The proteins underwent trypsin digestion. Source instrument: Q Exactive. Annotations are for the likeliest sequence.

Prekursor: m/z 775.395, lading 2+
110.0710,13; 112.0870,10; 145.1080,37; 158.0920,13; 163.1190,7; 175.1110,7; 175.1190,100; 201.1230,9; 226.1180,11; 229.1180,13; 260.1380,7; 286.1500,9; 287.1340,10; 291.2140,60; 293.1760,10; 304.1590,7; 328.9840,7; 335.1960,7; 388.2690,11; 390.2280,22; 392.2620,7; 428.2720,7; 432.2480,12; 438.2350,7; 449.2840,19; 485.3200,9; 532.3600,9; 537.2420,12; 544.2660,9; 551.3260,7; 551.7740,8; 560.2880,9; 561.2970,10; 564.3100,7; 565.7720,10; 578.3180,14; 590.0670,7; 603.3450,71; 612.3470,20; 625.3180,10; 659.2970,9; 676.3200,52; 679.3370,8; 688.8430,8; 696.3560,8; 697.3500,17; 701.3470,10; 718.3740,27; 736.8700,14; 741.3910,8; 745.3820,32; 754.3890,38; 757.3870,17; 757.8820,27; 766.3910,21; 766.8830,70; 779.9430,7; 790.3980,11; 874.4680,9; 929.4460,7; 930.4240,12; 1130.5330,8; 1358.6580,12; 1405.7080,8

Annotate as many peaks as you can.
175.12  y1 +R
304.16  y2 +E
603.35  y5 +SLV
718.37  y6 +D
874.47  y7 +R
432.25  b2 +(itraq4)-MR
561.30  b3 +E
676.32  b4 +D
158.09  y1-NH3
286.15  y2-H2O
287.13  y2-NH3
293.18  y5-H2O^2
701.35  y6-NH3
544.27  b3-NH3
659.30  b4-NH3
929.45  b6-H2O
930.42  b6-NH3
1130.53  b8-NH3
565.77  b8-NH3^2
1358.66  b10-NH3
679.34  b10-H2O^2
766.39  parent-H2O^2
766.88  parent-NH3^2
201.12  int SL
229.12  int VE
112.09  R-NH3 immonium
145.11  intact tag

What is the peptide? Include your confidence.
(itraq4)-MREDRDSLVER
Est. probability: 99%